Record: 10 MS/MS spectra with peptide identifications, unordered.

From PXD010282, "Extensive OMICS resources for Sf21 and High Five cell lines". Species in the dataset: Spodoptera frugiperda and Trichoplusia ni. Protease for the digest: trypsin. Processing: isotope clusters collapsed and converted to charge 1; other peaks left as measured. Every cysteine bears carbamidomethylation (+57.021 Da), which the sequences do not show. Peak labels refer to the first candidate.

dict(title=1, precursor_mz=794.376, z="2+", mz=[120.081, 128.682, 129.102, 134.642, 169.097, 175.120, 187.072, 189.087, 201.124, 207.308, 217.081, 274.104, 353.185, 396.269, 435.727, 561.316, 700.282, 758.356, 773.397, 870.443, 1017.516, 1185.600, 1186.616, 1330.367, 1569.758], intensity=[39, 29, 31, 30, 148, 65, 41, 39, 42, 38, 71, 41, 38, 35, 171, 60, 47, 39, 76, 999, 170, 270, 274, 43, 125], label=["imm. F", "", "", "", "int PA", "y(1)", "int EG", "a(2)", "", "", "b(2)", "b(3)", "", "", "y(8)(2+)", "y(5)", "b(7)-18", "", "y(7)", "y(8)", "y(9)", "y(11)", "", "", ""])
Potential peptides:
  SEGEPAFPPDAFAPR | very strong, 99%
Measured neutral mass: 1586.737 Da

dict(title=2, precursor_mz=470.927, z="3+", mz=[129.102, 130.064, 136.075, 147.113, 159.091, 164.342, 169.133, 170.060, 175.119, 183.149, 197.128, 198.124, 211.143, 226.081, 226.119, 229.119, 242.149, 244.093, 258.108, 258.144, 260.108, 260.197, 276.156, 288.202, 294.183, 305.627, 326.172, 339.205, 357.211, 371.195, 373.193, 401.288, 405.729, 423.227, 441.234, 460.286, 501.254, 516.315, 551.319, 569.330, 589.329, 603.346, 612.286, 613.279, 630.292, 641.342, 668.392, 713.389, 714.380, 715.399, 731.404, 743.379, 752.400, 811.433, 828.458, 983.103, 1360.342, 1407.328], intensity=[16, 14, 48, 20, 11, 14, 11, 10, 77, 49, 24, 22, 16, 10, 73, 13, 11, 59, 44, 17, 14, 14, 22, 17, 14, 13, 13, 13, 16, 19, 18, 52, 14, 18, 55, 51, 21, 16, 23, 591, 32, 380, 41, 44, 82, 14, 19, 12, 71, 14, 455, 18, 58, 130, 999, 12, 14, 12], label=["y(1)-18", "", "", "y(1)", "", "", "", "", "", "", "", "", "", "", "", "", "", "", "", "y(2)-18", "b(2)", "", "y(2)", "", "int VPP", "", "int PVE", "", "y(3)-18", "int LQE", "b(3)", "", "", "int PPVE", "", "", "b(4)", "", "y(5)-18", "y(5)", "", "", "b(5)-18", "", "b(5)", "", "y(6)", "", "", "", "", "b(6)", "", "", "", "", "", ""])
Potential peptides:
  QMLQELVPPVEK | very strong, 99%
Measured neutral mass: 1409.759 Da

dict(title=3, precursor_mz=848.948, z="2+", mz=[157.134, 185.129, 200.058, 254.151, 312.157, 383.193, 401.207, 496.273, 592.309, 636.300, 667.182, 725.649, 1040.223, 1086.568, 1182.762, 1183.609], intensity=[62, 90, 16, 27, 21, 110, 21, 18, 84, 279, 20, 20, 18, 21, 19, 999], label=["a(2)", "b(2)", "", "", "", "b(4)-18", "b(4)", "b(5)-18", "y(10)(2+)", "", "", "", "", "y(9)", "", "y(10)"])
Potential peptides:
  ALESIPAEQQQEVVR | strong, 90%
Measured neutral mass: 1695.881 Da

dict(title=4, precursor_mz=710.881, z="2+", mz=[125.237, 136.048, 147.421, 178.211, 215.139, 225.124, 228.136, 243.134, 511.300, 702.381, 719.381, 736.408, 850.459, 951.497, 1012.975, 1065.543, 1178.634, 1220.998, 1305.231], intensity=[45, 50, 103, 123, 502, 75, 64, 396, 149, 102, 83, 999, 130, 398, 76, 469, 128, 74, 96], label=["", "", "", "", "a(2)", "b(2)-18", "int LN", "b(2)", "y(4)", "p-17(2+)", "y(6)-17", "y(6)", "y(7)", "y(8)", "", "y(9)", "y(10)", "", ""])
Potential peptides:
  ELLNTNPQHNLK | very strong, 99%
Measured neutral mass: 1419.747 Da

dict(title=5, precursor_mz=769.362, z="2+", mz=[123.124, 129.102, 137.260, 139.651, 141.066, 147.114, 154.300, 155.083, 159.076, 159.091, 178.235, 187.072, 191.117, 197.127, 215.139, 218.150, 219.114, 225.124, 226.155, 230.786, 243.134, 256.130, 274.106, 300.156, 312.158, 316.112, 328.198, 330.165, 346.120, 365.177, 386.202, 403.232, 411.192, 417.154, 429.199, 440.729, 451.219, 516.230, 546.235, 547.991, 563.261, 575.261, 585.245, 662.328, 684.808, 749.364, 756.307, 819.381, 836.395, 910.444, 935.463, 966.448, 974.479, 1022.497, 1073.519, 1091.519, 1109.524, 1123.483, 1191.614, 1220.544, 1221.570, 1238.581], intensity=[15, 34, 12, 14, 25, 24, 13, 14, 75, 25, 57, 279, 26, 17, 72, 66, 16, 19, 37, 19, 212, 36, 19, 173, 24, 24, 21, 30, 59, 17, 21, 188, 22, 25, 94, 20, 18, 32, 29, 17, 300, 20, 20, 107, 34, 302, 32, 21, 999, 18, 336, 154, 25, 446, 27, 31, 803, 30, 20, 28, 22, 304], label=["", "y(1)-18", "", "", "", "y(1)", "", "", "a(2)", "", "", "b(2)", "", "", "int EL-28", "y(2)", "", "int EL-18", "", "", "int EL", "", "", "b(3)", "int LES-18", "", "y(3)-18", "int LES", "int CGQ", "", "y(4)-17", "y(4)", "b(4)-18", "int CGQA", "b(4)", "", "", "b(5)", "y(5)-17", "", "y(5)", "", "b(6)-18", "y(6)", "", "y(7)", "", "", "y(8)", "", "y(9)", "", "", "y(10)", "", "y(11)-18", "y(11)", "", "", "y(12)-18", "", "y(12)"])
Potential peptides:
  GELESSVSSVCGQAK | very strong, 99%
Measured neutral mass: 1536.709 Da

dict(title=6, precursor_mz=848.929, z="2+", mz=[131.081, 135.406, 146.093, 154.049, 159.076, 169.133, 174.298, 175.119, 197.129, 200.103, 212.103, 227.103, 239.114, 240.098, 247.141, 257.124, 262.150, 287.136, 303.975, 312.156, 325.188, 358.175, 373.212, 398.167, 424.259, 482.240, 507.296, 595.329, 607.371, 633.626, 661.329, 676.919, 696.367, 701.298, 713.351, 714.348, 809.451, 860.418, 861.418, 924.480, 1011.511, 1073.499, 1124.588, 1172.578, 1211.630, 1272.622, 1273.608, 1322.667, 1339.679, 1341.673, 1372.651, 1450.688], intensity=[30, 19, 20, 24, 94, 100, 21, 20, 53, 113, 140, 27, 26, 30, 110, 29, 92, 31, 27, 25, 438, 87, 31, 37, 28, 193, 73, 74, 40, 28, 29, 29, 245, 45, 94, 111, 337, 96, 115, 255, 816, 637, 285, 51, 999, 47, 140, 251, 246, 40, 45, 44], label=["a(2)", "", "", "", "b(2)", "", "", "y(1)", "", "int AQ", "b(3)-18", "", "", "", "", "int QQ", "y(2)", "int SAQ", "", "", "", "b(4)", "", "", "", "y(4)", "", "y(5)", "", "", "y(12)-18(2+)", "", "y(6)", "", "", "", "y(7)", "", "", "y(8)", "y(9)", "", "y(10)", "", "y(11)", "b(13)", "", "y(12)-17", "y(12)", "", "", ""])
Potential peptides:
  ASAQQSLSDITLGYSR | very strong, 99%
Measured neutral mass: 1695.843 Da

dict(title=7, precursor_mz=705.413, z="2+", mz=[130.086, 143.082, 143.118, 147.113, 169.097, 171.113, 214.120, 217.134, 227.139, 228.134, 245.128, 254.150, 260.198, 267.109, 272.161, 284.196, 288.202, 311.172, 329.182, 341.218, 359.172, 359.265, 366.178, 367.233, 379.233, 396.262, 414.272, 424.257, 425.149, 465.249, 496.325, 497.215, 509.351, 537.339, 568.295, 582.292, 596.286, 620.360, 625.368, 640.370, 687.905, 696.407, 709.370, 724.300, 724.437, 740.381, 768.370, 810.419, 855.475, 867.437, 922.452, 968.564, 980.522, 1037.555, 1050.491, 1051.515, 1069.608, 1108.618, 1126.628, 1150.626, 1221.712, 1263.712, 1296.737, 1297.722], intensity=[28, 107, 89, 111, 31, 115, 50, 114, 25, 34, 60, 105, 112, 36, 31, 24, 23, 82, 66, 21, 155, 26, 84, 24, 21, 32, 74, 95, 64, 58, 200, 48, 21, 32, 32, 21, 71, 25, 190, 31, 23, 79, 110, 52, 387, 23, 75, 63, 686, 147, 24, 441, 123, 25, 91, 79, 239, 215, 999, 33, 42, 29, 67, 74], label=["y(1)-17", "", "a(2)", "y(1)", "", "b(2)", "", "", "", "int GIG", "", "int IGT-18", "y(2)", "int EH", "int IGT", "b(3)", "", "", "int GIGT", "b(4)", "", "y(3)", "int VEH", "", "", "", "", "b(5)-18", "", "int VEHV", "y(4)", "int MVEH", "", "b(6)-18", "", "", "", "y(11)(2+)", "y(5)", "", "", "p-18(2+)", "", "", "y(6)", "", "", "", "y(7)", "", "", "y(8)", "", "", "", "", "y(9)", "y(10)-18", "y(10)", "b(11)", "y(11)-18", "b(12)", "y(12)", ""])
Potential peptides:
  LGIGTLMVEHVLK | very strong, 99%
Measured neutral mass: 1408.811 Da

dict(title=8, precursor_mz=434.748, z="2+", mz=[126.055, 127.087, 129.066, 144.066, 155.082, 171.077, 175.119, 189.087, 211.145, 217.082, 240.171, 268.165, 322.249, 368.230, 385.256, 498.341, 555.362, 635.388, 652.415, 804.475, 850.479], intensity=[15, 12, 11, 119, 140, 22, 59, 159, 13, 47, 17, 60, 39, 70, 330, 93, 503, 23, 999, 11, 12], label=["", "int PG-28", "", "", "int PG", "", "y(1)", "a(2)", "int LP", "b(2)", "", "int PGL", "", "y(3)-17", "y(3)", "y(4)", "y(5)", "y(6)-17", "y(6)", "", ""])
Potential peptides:
  DTPGLPLR | very strong, 99%
Measured neutral mass: 867.481 Da

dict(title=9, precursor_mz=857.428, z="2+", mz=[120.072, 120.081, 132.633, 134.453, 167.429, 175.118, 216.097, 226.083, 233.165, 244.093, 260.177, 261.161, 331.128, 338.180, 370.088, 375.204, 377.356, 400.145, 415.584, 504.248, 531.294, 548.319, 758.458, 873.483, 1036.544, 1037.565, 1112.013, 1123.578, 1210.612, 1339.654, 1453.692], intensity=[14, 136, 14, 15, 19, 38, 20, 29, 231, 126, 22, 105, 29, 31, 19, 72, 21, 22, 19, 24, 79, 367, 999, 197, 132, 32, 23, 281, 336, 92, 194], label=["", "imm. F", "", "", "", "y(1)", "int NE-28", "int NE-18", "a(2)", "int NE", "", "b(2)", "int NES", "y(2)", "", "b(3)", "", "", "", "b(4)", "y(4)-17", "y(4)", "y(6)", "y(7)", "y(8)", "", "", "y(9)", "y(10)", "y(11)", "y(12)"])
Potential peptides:
  FLNESSYDPIPIYR | very strong, 99%
Measured neutral mass: 1712.841 Da

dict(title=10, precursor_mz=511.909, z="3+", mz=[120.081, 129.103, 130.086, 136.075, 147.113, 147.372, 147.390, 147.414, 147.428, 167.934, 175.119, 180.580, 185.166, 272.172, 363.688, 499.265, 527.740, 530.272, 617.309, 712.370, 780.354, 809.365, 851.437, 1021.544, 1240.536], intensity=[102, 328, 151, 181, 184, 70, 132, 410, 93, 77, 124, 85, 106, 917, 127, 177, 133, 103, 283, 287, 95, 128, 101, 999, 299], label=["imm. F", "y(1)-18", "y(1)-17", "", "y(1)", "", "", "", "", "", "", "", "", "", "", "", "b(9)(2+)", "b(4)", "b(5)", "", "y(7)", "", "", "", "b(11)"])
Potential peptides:
  RLMESHGENEGFK | very strong, 99%
Measured neutral mass: 1532.705 Da